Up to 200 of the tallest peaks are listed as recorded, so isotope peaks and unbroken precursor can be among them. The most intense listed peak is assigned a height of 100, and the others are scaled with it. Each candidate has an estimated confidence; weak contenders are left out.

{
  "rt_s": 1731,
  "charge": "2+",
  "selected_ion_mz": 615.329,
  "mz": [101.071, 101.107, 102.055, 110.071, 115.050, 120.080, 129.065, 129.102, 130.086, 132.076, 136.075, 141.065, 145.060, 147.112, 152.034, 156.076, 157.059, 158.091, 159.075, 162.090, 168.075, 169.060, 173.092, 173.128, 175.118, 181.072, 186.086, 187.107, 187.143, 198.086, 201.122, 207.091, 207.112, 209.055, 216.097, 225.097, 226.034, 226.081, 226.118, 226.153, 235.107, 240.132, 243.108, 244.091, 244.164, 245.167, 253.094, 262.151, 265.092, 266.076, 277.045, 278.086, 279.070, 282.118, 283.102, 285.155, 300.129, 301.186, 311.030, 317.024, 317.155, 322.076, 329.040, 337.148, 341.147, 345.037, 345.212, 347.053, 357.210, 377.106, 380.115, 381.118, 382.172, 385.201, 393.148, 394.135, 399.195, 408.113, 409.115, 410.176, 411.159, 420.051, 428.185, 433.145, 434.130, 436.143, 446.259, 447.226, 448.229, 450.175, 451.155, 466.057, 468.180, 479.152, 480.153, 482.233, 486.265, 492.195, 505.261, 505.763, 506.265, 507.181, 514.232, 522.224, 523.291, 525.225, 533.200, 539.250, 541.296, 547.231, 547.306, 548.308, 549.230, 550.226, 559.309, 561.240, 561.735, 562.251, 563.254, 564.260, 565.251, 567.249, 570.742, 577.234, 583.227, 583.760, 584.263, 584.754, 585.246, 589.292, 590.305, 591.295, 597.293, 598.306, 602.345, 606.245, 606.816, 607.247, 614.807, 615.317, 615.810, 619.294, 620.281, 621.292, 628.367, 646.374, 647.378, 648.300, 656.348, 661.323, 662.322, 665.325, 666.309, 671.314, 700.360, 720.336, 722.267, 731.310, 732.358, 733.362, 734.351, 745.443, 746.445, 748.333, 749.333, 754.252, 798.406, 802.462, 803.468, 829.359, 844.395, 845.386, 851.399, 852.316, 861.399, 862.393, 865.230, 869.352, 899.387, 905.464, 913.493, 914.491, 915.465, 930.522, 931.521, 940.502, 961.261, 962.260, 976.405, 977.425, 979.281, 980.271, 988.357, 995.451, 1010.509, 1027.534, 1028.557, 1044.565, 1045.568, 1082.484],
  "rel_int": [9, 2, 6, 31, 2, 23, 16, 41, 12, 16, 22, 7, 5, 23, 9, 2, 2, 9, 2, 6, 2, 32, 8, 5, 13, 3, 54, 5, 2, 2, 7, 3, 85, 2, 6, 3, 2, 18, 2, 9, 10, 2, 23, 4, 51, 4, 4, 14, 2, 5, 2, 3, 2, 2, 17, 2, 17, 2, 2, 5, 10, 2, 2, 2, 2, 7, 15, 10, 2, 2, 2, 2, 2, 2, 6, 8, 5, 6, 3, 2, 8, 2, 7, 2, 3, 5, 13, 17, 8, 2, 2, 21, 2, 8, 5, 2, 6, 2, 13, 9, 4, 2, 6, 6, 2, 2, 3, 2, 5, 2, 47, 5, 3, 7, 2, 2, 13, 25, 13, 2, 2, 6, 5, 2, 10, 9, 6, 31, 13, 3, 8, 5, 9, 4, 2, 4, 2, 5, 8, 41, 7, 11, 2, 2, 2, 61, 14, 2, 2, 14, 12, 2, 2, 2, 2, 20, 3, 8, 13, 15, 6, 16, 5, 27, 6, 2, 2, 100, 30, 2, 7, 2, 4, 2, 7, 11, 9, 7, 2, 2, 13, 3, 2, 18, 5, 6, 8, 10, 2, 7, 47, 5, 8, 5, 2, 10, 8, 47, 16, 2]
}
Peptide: GQNQGVVTTTPK
Assignment confidence: 0.99
Modifications: none
Calculated mass: 1228.6412 Da
Bond coverage: 10 of 11
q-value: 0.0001
Protein match: Chorismate synthase (aroC, Q9KQ85)
Protein's organism: Vibrio cholerae
Observed mass: 1228.643 Da
Order not fixed by the main ion series: G1-Q2
Fragment matches: [(147.112, "y1"), (244.164, "y2"), (345.212, "y3"), (446.259, "y4"), (547.306, "y5"), (646.374, "y6"), (745.443, "y7"), (802.462, "y8"), (930.522, "y9"), (1044.565, "y10"), (186.086, "b2"), (300.129, "b3"), (428.185, "b4"), (129.102, "y1-H2O"), (130.086, "y1-NH3"), (226.153, "y2-H2O"), (628.367, "y6-H2O"), (913.493, "y9-NH3"), (1027.534, "y10-NH3"), (168.075, "b2-H2O"), (169.060, "b2-NH3"), (282.118, "b3-H2O"), (283.102, "b3-NH3"), (410.176, "b4-H2O"), (411.159, "b4-NH3"), (468.180, "b5-NH3"), (567.249, "b6-NH3"), (158.091, "a2"), (606.816, "precursor-NH3^2"), (285.155, "int QGV"), (357.210, "int GVVT"), (399.195, "int NQGV"), (101.071, "imm(Q)"), (101.107, "imm(K)"), (245.167, "y2+i"), (548.308, "y5+i"), (647.378, "y6+i"), (746.445, "y7+i"), (803.468, "y8+i"), (914.491, "y9-NH3+i"), (931.521, "y9+i"), (1045.568, "y10+i")]

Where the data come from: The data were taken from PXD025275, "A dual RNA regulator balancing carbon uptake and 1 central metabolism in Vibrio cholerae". The sample is from Vibrio cholerae O1 biovar El Tor str. N16961. Recorded for this sample: material: cell lysate immunoprecipitate; genotype: wild type with SPA-tagged vcdP over-expression plasmid; treatment: anti-FLAG pull-down; medium: LB; time: mid-log phase. Protease: trypsin. Acquisition: HCD on Q Exactive Plus.